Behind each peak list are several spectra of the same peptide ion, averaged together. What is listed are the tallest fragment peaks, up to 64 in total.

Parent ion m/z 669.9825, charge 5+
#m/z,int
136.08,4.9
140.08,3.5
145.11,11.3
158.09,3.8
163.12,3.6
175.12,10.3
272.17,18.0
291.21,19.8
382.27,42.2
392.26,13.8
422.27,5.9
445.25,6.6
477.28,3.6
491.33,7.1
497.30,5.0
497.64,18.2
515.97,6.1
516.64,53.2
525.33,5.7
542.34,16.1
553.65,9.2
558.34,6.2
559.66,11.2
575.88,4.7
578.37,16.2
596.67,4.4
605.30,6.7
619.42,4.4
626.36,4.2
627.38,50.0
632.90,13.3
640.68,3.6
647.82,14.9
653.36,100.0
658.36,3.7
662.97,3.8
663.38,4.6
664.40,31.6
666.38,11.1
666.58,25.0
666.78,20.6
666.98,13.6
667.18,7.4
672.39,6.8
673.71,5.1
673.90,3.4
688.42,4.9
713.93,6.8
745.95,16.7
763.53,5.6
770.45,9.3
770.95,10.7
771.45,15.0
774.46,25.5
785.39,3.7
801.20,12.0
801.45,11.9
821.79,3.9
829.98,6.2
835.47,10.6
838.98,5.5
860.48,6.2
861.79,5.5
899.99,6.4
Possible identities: {"[+144.1021]-VIGQEVIK[+144.1021]GDVNEEGPENK[+144.1021]DK[+144.1021]VTK[+144.1021]": "99%"}
Modifications: an iTRAQ 4-plex tag on the N-terminus, an iTRAQ 4-plex tag on K8, an iTRAQ 4-plex tag on K19, an iTRAQ 4-plex tag on K21 and an iTRAQ 4-plex tag on K24; Explained intensity: 61%
Peak labels: 516.64 y10 3+, 382.27 y4 2+, 664.40 b10 2+, 774.46 y10 2+, 666.58 precursor-NH3 5+, 666.78 precursor-NH3 5+ 13C, 291.21 y1, 497.64 y9 3+, 745.95 y9 2+, 578.37 b8 2+, 542.34 b4, 771.45 b12 2+ 13C, 392.26 y2, 666.98 precursor-NH3 5+ 13C2, 632.90 y7 2+, 145.11 whole tag, 559.66 y11 3+, 666.38 precursor-H2O 5+, 770.95 b12 2+, 835.47 b13 2+, 770.45 b6, 667.18 precursor-NH3 5+ 13C3, 491.33 y3, 713.93 b11 2+, 445.25 int K[+144.1021]GD, 899.99 b14 2+, 829.98 y11-H2O 2+, 558.34 int IK[+144.1021]GD, 422.27 y7 3+, 763.53 y4, 861.79 b20 3+, 838.98 y11 2+, 673.71 y14 3+, 688.42 y8-H2O 2+, 575.88 y6 2+, 821.79 y17 3+, 640.68 y13 3+

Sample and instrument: Sample organism: Plasmodium falciparum. Peptide fragmentation: HCD.